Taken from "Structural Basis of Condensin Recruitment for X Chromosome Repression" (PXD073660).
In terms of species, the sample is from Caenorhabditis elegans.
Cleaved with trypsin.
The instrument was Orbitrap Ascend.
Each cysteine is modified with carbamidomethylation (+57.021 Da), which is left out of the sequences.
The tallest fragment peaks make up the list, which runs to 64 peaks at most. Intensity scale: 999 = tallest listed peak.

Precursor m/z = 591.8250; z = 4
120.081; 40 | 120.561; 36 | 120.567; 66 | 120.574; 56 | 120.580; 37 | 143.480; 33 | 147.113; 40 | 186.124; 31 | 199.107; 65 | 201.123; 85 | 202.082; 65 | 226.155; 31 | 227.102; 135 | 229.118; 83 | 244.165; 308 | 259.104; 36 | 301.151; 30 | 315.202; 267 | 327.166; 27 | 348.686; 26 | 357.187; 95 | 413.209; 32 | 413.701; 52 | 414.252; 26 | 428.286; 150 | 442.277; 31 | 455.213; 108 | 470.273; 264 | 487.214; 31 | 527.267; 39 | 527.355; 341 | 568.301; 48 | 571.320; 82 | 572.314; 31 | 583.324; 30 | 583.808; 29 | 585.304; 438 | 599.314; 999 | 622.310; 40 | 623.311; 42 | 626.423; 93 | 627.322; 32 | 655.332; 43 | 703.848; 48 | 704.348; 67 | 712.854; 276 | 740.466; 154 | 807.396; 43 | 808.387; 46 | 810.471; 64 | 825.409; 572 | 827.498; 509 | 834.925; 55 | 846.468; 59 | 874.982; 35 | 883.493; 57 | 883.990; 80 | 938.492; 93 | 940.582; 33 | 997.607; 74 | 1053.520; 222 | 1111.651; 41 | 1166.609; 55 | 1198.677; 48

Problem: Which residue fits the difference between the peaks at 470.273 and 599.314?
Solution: Difference 129.041, in line with glutamate (E) (residue mass 129.043).

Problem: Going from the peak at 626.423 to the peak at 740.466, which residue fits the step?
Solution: It works out to 114.043, which fits asparagine (N) (residue mass 114.043).

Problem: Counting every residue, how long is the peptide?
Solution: 22 residues long.

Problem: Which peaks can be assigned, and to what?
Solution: [(147.113, "y1"), (244.165, "y2"), (315.202, "y3"), (428.286, "y4"), (527.355, "y5"), (626.423, "y6"), (740.466, "y7"), (827.498, "y8"), (414.252, "y8++"), (940.582, "y9"), (997.607, "y10"), (1111.651, "y11"), (1198.677, "y12"), (883.493, "y17++"), (357.187, "b3"), (470.273, "b4"), (599.314, "b5"), (348.686, "b6++"), (825.409, "b7"), (413.209, "b7++"), (938.492, "b8"), (1053.520, "b9"), (527.267, "b9++"), (1166.609, "b10"), (583.808, "b10++"), (627.322, "b11++"), (712.854, "b13++"), (226.155, "y2-H2O"), (810.471, "y8-NH3"), (874.982, "y17-NH3++"), (807.396, "b7-H2O"), (808.387, "b7-NH3"), (703.848, "b13-H2O++"), (442.277, "a4"), (571.320, "a5"), (199.107, "internal-EP-CO"), (201.123, "internal-LS"), (202.082, "internal-SN"), (227.102, "internal-EP"), (229.118, "internal-ID"), (259.104, "internal-SNG"), (301.151, "internal-SNV"), (455.213, "internal-PEID"), (568.301, "internal-PEIDL"), (655.332, "internal-PEIDLS"), (704.348, "b13-H2O++ isotope"), (883.990, "y17++ isotope")]

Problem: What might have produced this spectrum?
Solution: RAEIEPEIDLSNGLSNVVIAPK
Reliability: near certain, 99%

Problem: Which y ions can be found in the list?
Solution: y1, y2, y3, y4, y5, y6, y7, y8, y9, y10, y11, y12 and y17.

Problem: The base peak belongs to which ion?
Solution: m/z 599.314 is b5: the first 5 residues (RAEIE), charge 1+.

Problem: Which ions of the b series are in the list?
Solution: b3, b4, b5, b6, b7, b8, b9, b10, b11 and b13.

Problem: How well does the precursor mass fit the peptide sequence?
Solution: Compared with the calculated m/z (591.8247), the error amounts to +0.5 ppm.